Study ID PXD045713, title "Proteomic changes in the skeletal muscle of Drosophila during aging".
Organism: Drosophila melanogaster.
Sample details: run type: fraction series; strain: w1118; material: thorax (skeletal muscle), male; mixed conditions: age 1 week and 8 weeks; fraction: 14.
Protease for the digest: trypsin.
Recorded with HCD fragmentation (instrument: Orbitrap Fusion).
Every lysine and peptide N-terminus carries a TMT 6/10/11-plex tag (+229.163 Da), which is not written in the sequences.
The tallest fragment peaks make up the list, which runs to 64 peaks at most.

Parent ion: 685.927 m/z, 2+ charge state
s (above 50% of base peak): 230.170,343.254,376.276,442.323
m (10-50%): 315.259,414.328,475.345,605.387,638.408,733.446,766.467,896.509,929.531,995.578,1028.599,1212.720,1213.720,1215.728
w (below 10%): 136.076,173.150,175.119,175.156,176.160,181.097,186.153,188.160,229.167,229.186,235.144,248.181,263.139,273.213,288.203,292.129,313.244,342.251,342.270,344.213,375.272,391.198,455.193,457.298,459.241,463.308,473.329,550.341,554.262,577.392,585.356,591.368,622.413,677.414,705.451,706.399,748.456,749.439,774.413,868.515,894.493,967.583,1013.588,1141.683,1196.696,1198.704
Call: LVYQYVK (0.99)
Backbone bonds with an ion: 6 of 6
Neutral mass: 1369.839 Da
Fragment matches: {"376.276": "y1", "475.345": "y2", "638.408": "y3", "766.467": "y4", "929.531": "y5", "1028.599": "y6", "343.254": "b1", "442.323": "b2", "605.387": "b3", "733.446": "b4", "896.509": "b5", "995.578": "b6", "748.456": "y4-H2O", "749.439": "y4-NH3", "315.259": "a1", "414.328": "a2", "577.392": "a3", "705.451": "a4", "868.515": "a5", "967.583": "a6", "677.414": "precursor-NH3^2", "235.144": "internal VY-CO", "263.139": "internal VY", "292.129": "internal YQ", "391.198": "internal VYQ", "455.193": "internal YQY", "554.262": "internal VYQY", "136.076": "imm(Y)", "230.170": "tag ion"}